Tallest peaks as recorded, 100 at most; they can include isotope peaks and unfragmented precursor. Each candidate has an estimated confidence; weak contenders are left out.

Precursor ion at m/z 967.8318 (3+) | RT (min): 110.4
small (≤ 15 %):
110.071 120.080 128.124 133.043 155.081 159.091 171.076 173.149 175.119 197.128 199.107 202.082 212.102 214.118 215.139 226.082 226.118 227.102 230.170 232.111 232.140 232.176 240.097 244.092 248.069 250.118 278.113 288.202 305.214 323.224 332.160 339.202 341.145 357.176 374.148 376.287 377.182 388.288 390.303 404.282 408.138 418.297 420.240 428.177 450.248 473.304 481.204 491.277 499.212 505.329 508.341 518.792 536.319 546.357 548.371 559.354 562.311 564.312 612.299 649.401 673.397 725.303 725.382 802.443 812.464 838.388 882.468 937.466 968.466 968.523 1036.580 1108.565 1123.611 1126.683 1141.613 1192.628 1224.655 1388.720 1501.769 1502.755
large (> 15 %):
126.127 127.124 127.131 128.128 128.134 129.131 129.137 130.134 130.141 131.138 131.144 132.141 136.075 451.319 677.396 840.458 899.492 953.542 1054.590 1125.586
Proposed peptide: (tmtpro)-VC(cam)LYLTSC(cam)VNYVPEPENSALLR
Est. probability: 0.99
Molecular formula: C122[13C]7H206N30[15N]2O39S2
Theoretical neutral mass: 2900.4737 Da
Precursor mass error: -0.0 ppm
Bond coverage: 16 of 21
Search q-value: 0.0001
Protein match: 26S proteasome non-ATPase regulatory subunit 2 (Psmd2, Q8VDM4)
Annotated peaks: {"175.119": "y1 +R", "288.202": "y2 +L", "559.354": "y5 +SAL", "673.397": "y6 +N", "802.443": "y7 +E", "899.492": "y8 +P", "450.248": "y8(2+)", "1125.586": "y10 +PE", "1224.655": "y11 +V", "1501.769": "y13 +NY", "404.282": "b1 +(tmtpro)-V", "564.312": "b2 +C(cam)", "677.396": "b3 +L", "840.458": "b4 +Y", "953.542": "b5 +L", "1054.590": "b6 +T", "1141.613": "b7 +S", "882.468": "y8-NH3", "1108.565": "y10-NH3", "1036.580": "b6-H2O", "1123.611": "b7-H2O", "376.287": "a1", "536.319": "a2", "649.401": "a3", "812.464": "a4", "197.128": "internal VP", "199.107": "internal PE-CO", "202.082": "internal NS", "214.118": "internal VN", "215.139": "internal LT", "226.082": "internal EN-H2O", "227.102": "internal PE", "244.092": "internal EN", "248.069": "internal SC(cam)", "250.118": "internal NY-CO", "278.113": "internal NY", "341.145": "internal PEN", "374.148": "internal C(cam)VN", "377.182": "internal VNY", "428.177": "internal PENS", "499.212": "internal PENSA", "612.299": "internal PENSAL", "133.043": "imm(C(cam))", "136.075": "imm(Y)", "305.214": "tag ion", "126.127": "reporter", "127.124": "reporter", "127.131": "reporter", "128.124": "reporter", "128.128": "reporter", "128.134": "reporter", "129.131": "reporter", "129.137": "reporter", "130.134": "reporter", "130.141": "reporter", "131.138": "reporter", "131.144": "reporter", "132.141": "reporter"}

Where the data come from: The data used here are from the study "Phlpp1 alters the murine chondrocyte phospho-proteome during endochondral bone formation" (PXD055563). Species of origin: Mus musculus. Conditions of this sample: material: chondrocytes; extract: total protein (unenriched); fraction: 11. Proteolysis: trypsin. These spectra were measured on Orbitrap Fusion Lumos.